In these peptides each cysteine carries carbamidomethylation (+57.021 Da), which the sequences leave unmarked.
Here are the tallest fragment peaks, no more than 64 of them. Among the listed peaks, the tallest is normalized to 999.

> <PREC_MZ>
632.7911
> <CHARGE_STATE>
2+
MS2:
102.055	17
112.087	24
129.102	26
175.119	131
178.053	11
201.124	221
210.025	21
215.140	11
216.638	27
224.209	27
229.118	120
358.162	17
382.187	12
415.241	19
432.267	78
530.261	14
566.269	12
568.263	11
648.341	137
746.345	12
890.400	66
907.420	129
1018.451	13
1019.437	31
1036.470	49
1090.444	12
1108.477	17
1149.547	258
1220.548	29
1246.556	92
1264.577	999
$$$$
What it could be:
- DLEGSDTDTRR, probability 99%
Chemical formula: C48H81N17O23 | Calculated monoisotopic mass: 1263.5691 Da | Precursor mass error: -1.2 ppm | Intensity explained: 89% | Bond coverage: 7 of 10 | Organism: Saccharomyces cerevisiae | Order not shown by the fragments: G4-S5, T7-D8, T9-R10
Ion assignments:
- Imm-E, 102.055
- Imm-R-17, 112.087
- y1, 175.119
- a2, 201.124
- b2, 229.118
- b3, 358.162
- y6^2+, 382.187
- y3-17, 415.241
- y3, 432.267
- y10-18^2+, 566.269
- y5, 648.341
- y6-17, 746.345
- y8-17, 890.400
- y8, 907.420
- y9-18, 1018.451
- y9-17, 1019.437
- y9, 1036.470
- y10, 1149.547
- precursor, 1264.577

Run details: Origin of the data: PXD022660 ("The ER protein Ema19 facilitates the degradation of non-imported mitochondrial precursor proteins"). Organisms in this study: Chlamydomonas reinhardtii and Saccharomyces cerevisiae. Experimental condition: material: cell lysate; medium: full medium with 2% glucose; extract: GFP-Trap co-immunoprecipitation, on-bead tryptic digest. Protein cleavage by trypsin. Note that the instrument was Q Exactive HF. The peak lists were processed by MaxQuant, which moves fragments of known charge to their 1+ m/z.